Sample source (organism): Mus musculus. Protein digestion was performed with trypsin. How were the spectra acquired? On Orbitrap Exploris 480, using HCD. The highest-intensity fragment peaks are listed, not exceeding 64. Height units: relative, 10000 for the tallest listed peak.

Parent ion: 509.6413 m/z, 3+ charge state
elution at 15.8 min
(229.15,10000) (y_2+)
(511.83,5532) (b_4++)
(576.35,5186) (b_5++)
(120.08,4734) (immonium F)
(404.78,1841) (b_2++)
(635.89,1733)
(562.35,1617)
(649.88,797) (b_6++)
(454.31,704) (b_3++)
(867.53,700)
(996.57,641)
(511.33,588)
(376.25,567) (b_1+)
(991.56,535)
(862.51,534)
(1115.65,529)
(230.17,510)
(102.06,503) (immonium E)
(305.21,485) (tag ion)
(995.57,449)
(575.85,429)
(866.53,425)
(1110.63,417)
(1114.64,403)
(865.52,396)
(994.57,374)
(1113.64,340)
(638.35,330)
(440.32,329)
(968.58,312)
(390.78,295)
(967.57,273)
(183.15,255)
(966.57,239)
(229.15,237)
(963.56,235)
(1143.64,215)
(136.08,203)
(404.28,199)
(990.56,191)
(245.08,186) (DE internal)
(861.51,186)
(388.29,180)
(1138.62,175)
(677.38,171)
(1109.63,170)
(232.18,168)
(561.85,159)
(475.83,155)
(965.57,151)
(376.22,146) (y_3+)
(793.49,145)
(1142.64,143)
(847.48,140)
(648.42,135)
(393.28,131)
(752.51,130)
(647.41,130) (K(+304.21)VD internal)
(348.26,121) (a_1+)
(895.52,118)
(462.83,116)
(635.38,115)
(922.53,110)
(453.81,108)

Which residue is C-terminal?
Residue: leucine or isoleucine (L/I).

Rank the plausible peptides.
#1 (+304.21)-AK(+304.21)VDEFPL: 98%

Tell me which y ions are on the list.
y2 and y3.

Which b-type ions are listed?
b1, b2, b3, b4, b5 and b6.

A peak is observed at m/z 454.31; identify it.
Ion b_3++ is the peak at m/z 454.31: the first 3 residues (AKV), charge 2+.

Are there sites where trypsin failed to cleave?
1 altogether: after K2.